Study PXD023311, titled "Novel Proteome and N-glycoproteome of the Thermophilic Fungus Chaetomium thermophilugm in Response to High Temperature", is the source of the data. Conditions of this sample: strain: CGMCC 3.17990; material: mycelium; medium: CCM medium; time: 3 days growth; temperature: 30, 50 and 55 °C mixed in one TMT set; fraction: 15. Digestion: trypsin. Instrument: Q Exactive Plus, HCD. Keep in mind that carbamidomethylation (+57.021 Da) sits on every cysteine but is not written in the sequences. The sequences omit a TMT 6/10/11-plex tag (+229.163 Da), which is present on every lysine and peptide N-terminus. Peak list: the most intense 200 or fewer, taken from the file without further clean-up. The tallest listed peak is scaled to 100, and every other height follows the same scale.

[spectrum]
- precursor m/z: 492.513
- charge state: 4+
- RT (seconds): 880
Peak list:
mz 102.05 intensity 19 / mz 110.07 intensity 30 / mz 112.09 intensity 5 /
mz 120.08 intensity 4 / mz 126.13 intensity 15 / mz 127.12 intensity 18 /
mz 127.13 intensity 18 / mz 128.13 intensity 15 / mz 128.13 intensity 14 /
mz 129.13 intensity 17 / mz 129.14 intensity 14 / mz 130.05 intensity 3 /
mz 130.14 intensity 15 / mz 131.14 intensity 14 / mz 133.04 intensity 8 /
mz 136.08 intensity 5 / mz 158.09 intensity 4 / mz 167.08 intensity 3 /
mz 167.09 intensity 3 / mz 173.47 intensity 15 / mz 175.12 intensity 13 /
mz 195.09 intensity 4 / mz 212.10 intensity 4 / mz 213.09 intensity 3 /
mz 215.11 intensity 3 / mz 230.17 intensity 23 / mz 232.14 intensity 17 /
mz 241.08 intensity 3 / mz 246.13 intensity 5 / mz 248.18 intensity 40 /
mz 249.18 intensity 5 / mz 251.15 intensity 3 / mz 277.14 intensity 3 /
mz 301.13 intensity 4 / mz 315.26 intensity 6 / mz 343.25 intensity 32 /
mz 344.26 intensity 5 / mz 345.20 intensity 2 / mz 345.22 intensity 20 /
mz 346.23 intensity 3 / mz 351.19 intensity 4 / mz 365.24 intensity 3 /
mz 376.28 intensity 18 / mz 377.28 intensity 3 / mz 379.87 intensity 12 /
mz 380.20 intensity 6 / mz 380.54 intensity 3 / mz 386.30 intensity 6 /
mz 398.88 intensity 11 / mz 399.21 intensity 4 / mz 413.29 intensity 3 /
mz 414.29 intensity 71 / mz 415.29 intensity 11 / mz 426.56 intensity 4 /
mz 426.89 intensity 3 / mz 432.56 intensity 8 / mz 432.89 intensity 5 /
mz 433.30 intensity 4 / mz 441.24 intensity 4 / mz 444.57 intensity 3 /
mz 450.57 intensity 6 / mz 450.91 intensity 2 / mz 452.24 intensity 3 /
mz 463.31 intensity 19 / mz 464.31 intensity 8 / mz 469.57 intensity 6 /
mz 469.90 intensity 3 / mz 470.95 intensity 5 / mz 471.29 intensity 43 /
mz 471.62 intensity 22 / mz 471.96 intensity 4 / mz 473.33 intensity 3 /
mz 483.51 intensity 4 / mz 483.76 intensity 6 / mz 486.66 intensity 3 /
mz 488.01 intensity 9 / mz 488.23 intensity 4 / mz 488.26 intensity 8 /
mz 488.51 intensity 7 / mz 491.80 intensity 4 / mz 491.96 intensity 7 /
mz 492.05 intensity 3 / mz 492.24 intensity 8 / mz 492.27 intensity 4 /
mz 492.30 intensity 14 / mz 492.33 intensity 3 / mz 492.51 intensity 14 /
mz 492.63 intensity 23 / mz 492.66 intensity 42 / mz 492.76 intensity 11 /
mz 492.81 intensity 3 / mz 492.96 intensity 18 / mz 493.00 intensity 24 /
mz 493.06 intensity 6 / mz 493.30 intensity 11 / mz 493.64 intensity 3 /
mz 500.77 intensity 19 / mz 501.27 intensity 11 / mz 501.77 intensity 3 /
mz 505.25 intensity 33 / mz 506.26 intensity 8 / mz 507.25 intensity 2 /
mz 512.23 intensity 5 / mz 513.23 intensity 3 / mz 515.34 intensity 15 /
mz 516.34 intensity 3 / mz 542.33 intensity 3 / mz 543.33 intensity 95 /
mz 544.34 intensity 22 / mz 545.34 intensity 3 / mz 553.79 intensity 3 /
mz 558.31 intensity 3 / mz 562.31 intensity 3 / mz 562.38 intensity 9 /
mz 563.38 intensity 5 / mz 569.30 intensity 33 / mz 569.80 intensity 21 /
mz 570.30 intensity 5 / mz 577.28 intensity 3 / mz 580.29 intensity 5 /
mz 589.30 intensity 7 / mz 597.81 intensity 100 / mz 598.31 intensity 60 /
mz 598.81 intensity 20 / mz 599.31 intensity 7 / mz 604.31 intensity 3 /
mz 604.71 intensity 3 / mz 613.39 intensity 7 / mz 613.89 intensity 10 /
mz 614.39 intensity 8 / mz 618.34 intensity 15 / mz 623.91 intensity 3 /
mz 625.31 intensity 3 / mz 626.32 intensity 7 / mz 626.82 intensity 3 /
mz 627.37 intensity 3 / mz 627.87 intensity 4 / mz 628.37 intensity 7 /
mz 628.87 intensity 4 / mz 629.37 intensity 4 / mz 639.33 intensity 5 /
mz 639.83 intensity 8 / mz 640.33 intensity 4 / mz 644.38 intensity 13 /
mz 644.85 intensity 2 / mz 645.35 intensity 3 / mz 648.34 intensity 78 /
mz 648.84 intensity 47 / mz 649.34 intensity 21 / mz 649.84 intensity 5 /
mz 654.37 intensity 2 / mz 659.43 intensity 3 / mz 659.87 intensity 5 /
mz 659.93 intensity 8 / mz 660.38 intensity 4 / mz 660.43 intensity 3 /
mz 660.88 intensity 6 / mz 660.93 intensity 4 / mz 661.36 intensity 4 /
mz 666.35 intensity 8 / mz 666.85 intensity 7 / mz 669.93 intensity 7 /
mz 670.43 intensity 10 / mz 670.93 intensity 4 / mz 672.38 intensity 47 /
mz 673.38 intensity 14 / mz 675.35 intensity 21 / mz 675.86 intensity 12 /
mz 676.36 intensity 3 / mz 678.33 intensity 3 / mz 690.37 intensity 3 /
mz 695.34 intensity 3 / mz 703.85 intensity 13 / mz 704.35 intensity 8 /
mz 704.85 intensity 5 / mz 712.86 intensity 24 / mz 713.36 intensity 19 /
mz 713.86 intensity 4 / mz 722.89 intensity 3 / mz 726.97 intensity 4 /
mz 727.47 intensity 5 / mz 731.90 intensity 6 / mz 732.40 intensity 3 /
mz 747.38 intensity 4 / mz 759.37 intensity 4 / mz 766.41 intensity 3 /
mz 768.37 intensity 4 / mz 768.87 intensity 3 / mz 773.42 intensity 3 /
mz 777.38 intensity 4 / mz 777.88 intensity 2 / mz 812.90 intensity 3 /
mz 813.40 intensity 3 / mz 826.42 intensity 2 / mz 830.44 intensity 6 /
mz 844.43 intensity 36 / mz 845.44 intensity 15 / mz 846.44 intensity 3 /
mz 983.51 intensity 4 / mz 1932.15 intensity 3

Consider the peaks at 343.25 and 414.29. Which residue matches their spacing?
A gap of 71.04 fits alanine (A), residue mass 71.04.

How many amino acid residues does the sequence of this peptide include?
15 residues.

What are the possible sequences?
LAEETGHRPEICIGR (confidence 0.99)

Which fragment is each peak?
102.05: imm E
110.07: imm H
112.09: imm R-NH3
126.13: reporter
127.12: reporter
127.13: reporter
128.13: reporter
128.13: reporter
129.13: reporter
129.14: reporter
130.14: reporter
131.14: reporter
133.04: imm C(cam)
158.09: y1-NH3
167.09: internal-GH-CO
175.12: y1
195.09: internal-GH
215.11: y2-NH3
230.17: tag ion
232.14: y2
315.26: a1
343.25: b1
344.26: b1 M+1
345.22: y3
346.23: y3 M+1
351.19: internal-GHR
379.87: y9³⁺
380.20: y9³⁺ M+1
380.54: y9³⁺ M+2
386.30: a2
398.88: y10³⁺
399.21: y10³⁺ M+1
414.29: b2
415.29: b2 M+1
432.56: y11³⁺
432.89: y11³⁺ M+1
450.57: b10³⁺
450.91: b10³⁺ M+1
452.24: internal-TGHR
488.01: prec-H2O⁴⁺
488.23: y4-NH3
488.26: b11³⁺
492.51: prec⁴⁺
492.76: prec⁴⁺ M+1
500.77: y8²⁺
501.27: y8²⁺ M+1
501.77: y8²⁺ M+2
505.25: y4
506.26: y4 M+1
515.34: a3
516.34: a3 M+1
543.33: b3
544.34: b3 M+1
545.34: b3 M+2
553.79: b8-NH3²⁺
562.31: b8²⁺
569.30: y9²⁺
569.80: y9²⁺ M+1
570.30: y9²⁺ M+2
589.30: y10-NH3²⁺
597.81: y10²⁺
598.31: y10²⁺ M+1
598.81: y10²⁺ M+2
599.31: y10²⁺ M+3
618.34: y5
639.33: y11-H2O²⁺
639.83: y11-NH3²⁺
640.33: y11-NH3²⁺ M+1
644.38: a4
648.34: y11²⁺
648.84: y11²⁺ M+1
649.34: y11²⁺ M+2
649.84: y11²⁺ M+3
654.37: b4-H2O
666.35: b10-H2O²⁺
666.85: b10-H2O²⁺ M+1
672.38: b4
673.38: b4 M+1
675.35: b10²⁺
675.86: b10²⁺ M+1
676.36: b10²⁺ M+2
703.85: y12-H2O²⁺
704.35: y12-H2O²⁺ M+1
704.85: y12-H2O²⁺ M+2
712.86: y12²⁺
713.36: y12²⁺ M+1
713.86: y12²⁺ M+2
722.89: b11-H2O²⁺
731.90: b11²⁺
732.40: b11²⁺ M+1
747.38: y6
768.37: y13-H2O²⁺
768.87: y13-H2O²⁺ M+1
773.42: b5
777.38: y13²⁺
777.88: y13²⁺ M+1
812.90: y14²⁺
813.40: y14²⁺ M+1
826.42: y7-H2O
830.44: b6
844.43: y7
845.44: y7 M+1
846.44: y7 M+2
983.51: y8-NH3